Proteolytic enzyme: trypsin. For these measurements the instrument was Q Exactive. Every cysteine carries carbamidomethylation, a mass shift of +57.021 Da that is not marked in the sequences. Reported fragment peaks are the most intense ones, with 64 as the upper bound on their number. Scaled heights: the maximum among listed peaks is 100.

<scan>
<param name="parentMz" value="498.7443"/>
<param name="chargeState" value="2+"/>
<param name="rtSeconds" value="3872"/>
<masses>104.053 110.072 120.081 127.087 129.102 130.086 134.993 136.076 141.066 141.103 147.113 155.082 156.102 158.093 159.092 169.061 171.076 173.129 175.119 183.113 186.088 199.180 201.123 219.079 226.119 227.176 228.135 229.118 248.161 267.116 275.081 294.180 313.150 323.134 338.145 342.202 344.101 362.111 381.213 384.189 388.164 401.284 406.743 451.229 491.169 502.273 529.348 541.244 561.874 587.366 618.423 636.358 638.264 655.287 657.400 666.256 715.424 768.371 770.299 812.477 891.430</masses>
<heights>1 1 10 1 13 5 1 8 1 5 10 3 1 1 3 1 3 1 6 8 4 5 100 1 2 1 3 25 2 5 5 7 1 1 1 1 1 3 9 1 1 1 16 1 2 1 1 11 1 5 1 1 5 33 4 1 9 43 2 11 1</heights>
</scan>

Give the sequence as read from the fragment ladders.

Precursor (2+) at m/z 498.7443: neutral mass 995.474 Da.

y series, C-terminal residue first, counted from water plus a proton (19.018):
y1 147.113: +128.095 = K
y2 294.180: +147.067 = F
y3 381.213: +87.033 = S
y4 541.244: +160.031 = C(+57.02)
y5 655.287: +114.043 = N
y6 768.371: +113.084 = L/I
Interval from the last y ion to the full peptide (MH+): 228.11 = maybe D + L/I, or E + V, or M + P; order not shown

b series, N-terminal end first, starting from the mass of a proton (1.007):
b2 229.118: +228.111 = maybe D + L/I, or E + V, or M + P; order not shown
b3 342.202: +113.084 = L/I

What the steps support is [gap 228.111]LNCSFK; they leave the rest open. Mass does not tell L from I, so L stands for either.

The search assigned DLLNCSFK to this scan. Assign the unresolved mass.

- DL: calculated 228.111, observed 228.111
Total: 995.475 Da calculated, 995.474 Da from the precursor.

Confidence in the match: 0.99
Peak annotations: 120.08 -> immonium F, 129.10 -> y_1-H2O, 130.09 -> y_1-NH3, 147.11 -> y_1, 199.18 -> internal-LL-CO, 201.12 -> a_2, 227.18 -> internal-LL, 228.14 -> internal-LN, 229.12 -> b_2, 275.08 -> internal-NC, 294.18 -> y_2, 342.20 -> b_3, 344.10 -> internal-NCS-H2O, 362.11 -> internal-NCS, 381.21 -> y_3, 388.16 -> internal-LNC, 541.24 -> y_4, 638.26 -> y_5-NH3, 655.29 -> y_5, 768.37 -> y_6
Probable second peptide in the scan: ANPGAWILR (2+, m/z 499.28): 175.12 -> y_1, 186.09 -> b_2, 401.28 -> y_3, 587.37 -> y_4, 715.42 -> y_6, 812.48 -> y_7